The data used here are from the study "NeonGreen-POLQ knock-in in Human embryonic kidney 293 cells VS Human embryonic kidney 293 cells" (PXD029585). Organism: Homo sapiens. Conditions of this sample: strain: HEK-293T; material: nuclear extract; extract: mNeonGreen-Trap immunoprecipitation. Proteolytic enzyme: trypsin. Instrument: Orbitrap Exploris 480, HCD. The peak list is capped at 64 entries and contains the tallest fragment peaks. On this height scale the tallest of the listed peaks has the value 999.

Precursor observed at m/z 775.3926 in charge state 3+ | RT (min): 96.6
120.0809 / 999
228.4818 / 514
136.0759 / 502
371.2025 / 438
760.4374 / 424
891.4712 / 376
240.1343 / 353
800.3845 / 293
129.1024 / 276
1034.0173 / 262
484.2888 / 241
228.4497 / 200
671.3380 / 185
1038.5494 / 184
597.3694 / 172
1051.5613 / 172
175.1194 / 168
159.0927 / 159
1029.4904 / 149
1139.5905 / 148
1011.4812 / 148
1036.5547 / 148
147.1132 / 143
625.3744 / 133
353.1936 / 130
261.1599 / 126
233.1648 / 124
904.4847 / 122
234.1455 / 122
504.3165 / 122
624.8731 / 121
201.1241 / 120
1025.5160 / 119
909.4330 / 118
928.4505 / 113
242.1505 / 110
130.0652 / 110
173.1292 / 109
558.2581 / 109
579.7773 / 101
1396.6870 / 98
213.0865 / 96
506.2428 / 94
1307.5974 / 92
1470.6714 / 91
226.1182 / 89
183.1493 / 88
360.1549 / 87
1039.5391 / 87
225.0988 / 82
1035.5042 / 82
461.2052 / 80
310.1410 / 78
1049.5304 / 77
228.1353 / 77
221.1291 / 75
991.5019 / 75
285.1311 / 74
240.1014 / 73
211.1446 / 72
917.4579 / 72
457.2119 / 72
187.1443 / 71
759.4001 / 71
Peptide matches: {"GSLPPDFTIEQTFMYIIHSK": "99%"}
Mods: none
Calculated monoisotopic mass: 2323.1559 Da
Precursor mass error: +0.0 ppm
Intensity explained: 59%
Protein match: Zinc finger and BTB domain-containing protein 39 (ZBTB39, O15060)
Protein positions: 685-704
Precursor neutral mass: 2323.156 Da
Residues the ladder does not order: G1-L3, P4-I9, E10-Q11
Peak assignments: 147.1132 (y1) | 234.1455 (y2) | 371.2025 (y3) | 484.2888 (y4) | 597.3694 (y5) | 760.4374 (y6) | 891.4712 (y7) | 1038.5494 (y8) | 1139.5905 (y9) | 1396.6870 (y11) | 1034.0173 (y17(2+)) | 129.1024 (y1-H2O) | 353.1936 (y3-H2O) | 928.4505 (y15-NH3(2+)) | 1025.5160 (y17-NH3(2+)) | 240.1343 (b3-H2O) | 173.1292 (int(SL-CO)) | 183.1493 (int(LP-CO)) | 201.1241 (int(SL)) | 211.1446 (int(LP)) | 213.0865 (int(PD)) | 225.0988 (int(HS)) | 310.1410 (int(PPD)) | 360.1549 (int(PDF)) | 457.2119 (int(PPDF)) | 461.2052 (int(PDFT)) | 558.2581 (int(PPDFT)) | 671.3380 (int(PPDFTI)) | 120.0809 (imm F) | 136.0759 (imm Y)